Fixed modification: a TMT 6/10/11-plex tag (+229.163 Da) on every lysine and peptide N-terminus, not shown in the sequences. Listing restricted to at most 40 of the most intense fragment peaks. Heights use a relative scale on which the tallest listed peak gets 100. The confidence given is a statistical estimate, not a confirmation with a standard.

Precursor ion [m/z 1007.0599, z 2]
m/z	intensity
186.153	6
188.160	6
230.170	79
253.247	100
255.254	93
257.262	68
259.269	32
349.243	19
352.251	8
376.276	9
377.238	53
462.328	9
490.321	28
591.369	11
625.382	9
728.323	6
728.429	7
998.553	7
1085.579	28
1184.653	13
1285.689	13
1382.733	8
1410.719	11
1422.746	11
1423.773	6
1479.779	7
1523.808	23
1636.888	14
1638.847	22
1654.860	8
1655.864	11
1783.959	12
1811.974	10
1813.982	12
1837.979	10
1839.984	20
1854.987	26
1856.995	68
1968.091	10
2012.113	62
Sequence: FITHTVPFSEINK + a sodium ion in place of a proton (+21.982 Da) (site open) (confidence 0.90)
Peak identities:
- 230.170: tag ion
- 349.243: a(1)
- 376.276: y(1)
- 377.238: b(1)
- 462.328: a(2)
- 490.321: b(2)
- 591.369: b(3)
- 728.429: b(4)
- 998.553: precursor-NH3++
- 1085.579: y(7)
- 1184.653: y(8)
- 1285.689: y(9)
- 1382.733: a(10)
- 1410.719: b(10)
- 1422.746: y(10)
- 1523.808: b(11)
- 1636.888: y(12)

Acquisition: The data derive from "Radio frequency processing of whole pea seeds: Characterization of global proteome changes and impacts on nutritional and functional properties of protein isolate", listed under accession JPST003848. The sample under study is from Lathyrus oleraceus subsp. oleraceus. Sample conditions: material: seed protein isolate. The peptides result from digestion with trypsin. What were the spectra measured on? Q Exactive.